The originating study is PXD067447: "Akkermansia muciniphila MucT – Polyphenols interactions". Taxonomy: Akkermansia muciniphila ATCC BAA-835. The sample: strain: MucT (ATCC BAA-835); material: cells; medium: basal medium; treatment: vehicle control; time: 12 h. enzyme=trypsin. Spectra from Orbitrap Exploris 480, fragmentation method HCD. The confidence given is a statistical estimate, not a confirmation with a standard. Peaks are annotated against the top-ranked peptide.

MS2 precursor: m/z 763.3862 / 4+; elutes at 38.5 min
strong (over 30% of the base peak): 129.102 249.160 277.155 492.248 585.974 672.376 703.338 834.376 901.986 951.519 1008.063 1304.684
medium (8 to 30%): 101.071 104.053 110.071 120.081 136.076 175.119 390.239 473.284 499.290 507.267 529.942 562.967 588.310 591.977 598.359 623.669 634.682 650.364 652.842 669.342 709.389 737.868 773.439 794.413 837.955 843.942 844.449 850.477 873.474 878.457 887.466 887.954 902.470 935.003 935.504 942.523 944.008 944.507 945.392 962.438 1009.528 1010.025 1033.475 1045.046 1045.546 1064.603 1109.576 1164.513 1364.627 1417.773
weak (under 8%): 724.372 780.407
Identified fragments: 175.119 y1 | 473.284 y4 | 588.310 y5 | 703.338 y6 | 834.376 y7 | 962.438 y8 | 1033.475 y9 | 1164.513 y10 | 1364.627 y12 | 669.342 b13²⁺ | 737.868 b14²⁺ | 492.248 b14³⁺ | 794.413 b15²⁺ | 529.942 b15³⁺ | 843.942 b16²⁺ | 562.967 b16³⁺ | 887.466 b17²⁺ | 591.977 b17³⁺ | 944.008 b18²⁺ | 1009.528 b19²⁺ | 1045.046 b20²⁺ | 724.372 b7-NH3 | 878.457 b17-H2O²⁺ | 935.003 b18-H2O²⁺ | 935.504 b18-NH3²⁺ | 129.102 a2 | 101.071 Q immonium | 104.053 M immonium | 110.071 H immonium | 844.449 b16²⁺ isotope | 944.507 b18²⁺ isotope | 1010.025 b19²⁺ isotope | 1045.546 b20²⁺ isotope
First choice: GVKGNRENWPGAAHLVSIMAQMDDNIAR (good, 90%)
Formula: C129H208N42O40S2; Mass error: +6.0 ppm; Matched intensity: 47%; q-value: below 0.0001; From protein: Uncharacterized protein (Amuc_0126, B2ULS6); Order not fixed by the main ion series: G1-A13, N25-A27